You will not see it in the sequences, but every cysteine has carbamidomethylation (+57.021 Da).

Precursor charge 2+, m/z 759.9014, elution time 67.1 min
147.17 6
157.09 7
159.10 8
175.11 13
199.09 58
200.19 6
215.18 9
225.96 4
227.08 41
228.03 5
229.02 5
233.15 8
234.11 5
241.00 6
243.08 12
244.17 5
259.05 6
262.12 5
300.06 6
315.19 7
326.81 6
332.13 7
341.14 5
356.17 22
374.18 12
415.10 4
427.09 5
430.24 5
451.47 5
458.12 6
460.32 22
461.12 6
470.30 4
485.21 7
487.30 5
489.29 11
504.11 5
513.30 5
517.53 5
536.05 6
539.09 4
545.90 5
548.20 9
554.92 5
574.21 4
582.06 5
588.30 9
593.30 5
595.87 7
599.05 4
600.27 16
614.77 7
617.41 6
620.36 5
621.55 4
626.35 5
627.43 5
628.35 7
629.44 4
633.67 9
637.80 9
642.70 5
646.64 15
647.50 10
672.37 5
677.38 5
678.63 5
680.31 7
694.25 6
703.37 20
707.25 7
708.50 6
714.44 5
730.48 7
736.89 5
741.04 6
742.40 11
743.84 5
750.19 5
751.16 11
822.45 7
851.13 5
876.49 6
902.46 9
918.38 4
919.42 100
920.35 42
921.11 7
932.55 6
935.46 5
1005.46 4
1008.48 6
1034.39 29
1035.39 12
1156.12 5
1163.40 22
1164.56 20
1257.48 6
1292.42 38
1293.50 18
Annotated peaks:
175.11 → y1
489.29 → y3
588.30 → y4
822.45 → y6
919.42 → y7
460.32 → y7²⁺
1034.39 → y8
1163.40 → y9
1292.42 → y10
646.64 → y10²⁺
703.37 → y11²⁺
227.08 → b2
356.17 → b3
485.21 → b4
600.27 → b5
157.09 → y1-H2O
902.46 → y7-NH3
637.80 → y10-H2O²⁺
199.09 → a2
751.16 → prec-H2O²⁺
159.10 → imm W
920.35 → y7+i
1035.39 → y8+i
1164.56 → y9+i
1293.50 → y10+i
First choice: LLEEDPSFVWKR
Est. probability: 99%
Mods: none; Calculated mass: 1517.7878 Da; Precursor error: +0.3 ppm; Matched intensity: 56%; Bond coverage: 9 of 11; Protein match: Translation elongation factor G (HMPREF0389_01086, D6GQW0); Taxon: Filifactor alocis; Order taken from the database: S7-F8, W10-K11

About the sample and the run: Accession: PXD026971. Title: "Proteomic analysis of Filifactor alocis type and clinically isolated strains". In terms of species, the sample is from Filifactor alocis. Sample details: material: cells; medium: fastidious anaerobe agar; time: 3 days; extract: tryptic digest (PreOmics iST). The digest was prepared with trypsin. The fragmentation method was HCD, and the measurements were made on Orbitrap Fusion. Fragment tolerance: 0.5 m/z.